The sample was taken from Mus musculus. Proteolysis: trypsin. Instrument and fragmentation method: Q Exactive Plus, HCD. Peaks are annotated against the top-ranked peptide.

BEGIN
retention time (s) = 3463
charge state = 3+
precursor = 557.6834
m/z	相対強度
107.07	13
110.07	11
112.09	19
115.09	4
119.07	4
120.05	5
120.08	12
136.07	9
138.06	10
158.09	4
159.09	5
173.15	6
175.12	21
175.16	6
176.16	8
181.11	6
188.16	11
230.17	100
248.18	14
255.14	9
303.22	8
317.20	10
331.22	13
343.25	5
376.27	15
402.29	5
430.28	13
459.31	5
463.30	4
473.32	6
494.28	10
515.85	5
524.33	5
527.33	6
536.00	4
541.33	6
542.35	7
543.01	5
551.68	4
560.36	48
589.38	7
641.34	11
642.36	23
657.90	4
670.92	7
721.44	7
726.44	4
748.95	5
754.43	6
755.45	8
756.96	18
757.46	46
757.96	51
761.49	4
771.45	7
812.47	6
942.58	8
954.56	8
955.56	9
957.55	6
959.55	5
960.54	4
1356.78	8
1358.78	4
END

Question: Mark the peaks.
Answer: y1 = 376.27, y2 = 463.30, y3 = 560.36, y4 2+ = 459.31, y5 2+ = 515.85, y6 2+ = 589.38, y7 2+ = 670.92, b1 = 331.22, b2 = 494.28, b3 = 641.34, b4 = 754.43, y3-H2O = 542.35, a1 = 303.22, a4 = 726.44, p-H2O 3+ = 551.68, imm F = 120.08, imm Y = 136.07, whole tag = 230.17

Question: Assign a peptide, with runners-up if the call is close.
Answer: (tmt)-TYFLK(tmt)PSK(tmt)
Estimated probability: 99%

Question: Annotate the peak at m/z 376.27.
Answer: For m/z 376.27, the assignment is y1: the last residue (K), charge 1+.

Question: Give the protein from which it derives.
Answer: Protein NipSnap homolog 3B (Nipsnap3b, Q9CQE1), residues 41 to 48.

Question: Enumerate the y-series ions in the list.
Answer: y1, y2, y3, y4, y5, y6 and y7.

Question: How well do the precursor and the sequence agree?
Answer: m/z calculated: 557.6865. Resulting error: -5.5 ppm.